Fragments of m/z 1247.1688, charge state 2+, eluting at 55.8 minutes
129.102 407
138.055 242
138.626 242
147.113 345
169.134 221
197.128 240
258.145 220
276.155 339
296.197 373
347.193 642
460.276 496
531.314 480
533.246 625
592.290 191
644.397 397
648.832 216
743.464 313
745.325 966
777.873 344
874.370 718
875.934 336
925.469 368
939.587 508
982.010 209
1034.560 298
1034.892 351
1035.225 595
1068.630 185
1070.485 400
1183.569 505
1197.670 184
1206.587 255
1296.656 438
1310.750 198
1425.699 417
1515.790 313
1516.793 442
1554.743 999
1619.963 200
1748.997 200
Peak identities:
ion	m/z
y1-H2O	129.102
y1	147.113
internal-PV-CO	169.134
internal-PV	197.128
y2-H2O	258.145
y2	276.155
internal-PVV	296.197
y3	347.193
y4	460.276
y5	531.314
b4	533.246
y6	644.397
b11²⁺	648.832
y7	743.464
b6	745.325
b13²⁺	777.873
b7	874.370
b15²⁺	875.934
b16²⁺	925.469
y9	939.587
b17²⁺	982.010
y10	1068.630
b9	1070.485
b10	1183.569
y11	1197.670
b11	1296.656
y12	1310.750
b12	1425.699
b13	1554.743
y15	1619.963
y16	1748.997
Shortlist:
  AW(kyn)RDPDEPVLLEEPVVLALAEK (0.85)
  none of these (0.15)
Modifications: oxidation to kynurenine on W2 | Formula: C113H181N27O36 | Calculated monoisotopic mass: 2492.3163 Da | Explained intensity: 81% | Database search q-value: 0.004 | From protein: Aldo-keto reductase family 1 member A1 (AKR1A1, P14550) | Protein positions: 219-240 | Species: Homo sapiens

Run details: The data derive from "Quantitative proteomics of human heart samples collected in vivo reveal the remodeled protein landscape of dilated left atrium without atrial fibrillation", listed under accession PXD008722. The sample comes from Homo sapiens. Sample conditions: material: right atrium biopsy; clinical group: mitral valve regurgitation; fraction: 10. Proteolysis was carried out with trypsin. Fragmentation: HCD; instrument: Q Exactive.